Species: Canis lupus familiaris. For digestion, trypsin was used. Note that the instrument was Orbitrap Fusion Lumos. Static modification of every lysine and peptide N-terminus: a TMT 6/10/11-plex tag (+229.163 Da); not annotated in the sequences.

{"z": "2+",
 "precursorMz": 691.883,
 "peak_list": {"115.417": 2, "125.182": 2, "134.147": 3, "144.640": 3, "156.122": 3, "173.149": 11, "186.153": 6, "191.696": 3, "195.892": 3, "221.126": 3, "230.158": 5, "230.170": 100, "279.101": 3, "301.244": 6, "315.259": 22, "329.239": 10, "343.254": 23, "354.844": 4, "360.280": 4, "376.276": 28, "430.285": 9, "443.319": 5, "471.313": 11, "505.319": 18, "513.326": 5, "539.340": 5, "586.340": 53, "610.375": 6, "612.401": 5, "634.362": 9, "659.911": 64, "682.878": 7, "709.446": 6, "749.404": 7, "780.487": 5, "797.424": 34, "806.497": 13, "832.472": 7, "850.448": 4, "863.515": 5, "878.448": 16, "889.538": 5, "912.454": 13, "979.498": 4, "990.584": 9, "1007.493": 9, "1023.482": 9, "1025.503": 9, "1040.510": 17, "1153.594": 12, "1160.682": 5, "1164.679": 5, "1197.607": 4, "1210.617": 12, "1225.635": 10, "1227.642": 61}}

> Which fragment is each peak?
cleaved tag at 230.170, a1 at 315.259, b1 at 343.254, y1 at 376.276, a2 at 443.319, b2 at 471.313, y2 at 505.319, b3 at 586.340, y3 at 634.362, precursor-H2O++ at 682.878, b4 at 749.404, y4 at 797.424, a5 at 850.448, b5 at 878.448, y5 at 912.454, a6 at 979.498, b6 at 1007.493, y6-NH3 at 1023.482, y6 at 1040.510

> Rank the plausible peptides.
LQDYEEK
Match confidence: 99%
Lower-ranked matches: none

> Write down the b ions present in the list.
b1, b2, b3, b4, b5 and b6.

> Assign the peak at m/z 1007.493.
m/z 1007.493 is labelled b6, which refers to the first 6 residues (LQDYEE), charge 1+.